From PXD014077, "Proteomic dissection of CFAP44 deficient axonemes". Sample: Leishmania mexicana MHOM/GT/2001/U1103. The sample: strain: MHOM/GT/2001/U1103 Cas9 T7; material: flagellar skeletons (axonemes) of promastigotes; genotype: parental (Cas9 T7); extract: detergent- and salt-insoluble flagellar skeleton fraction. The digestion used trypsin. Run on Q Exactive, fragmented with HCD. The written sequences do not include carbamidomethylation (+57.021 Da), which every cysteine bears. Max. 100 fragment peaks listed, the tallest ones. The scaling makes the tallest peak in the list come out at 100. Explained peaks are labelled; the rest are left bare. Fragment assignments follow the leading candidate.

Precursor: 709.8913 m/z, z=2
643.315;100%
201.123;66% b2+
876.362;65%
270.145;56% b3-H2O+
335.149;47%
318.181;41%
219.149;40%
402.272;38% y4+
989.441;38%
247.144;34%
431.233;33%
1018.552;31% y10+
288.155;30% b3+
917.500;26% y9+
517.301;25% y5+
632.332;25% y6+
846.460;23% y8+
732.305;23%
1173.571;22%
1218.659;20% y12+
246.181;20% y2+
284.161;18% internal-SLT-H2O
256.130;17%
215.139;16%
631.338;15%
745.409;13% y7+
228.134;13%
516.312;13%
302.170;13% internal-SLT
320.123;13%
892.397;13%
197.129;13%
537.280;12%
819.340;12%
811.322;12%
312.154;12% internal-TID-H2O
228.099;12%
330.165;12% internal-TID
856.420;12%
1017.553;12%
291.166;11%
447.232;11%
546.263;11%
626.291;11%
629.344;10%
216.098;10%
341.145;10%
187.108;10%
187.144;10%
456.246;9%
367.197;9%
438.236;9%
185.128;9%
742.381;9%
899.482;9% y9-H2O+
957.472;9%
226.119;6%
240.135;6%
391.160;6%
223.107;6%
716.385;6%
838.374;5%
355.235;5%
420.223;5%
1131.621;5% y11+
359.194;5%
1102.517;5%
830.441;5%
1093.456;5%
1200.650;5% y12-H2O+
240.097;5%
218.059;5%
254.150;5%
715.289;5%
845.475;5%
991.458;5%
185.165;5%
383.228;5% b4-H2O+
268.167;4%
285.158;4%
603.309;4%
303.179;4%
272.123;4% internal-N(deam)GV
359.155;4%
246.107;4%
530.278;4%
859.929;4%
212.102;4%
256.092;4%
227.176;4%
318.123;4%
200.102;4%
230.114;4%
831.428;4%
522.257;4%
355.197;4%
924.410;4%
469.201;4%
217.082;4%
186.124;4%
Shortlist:
- TVSLTATIDN(deam)GVVK (prob. 0.98)
Mods: deamidation on N10
Calculated monoisotopic mass: 1417.7664 Da
Explained intensity: 32%
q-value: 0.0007
Source protein: Paraflagellar rod protein 2C (LMXM_16_1430, E9AQV6)
Protein positions: 211-224
Residues whose order the peaks leave open: T1-V2, G11-V12, V13-K14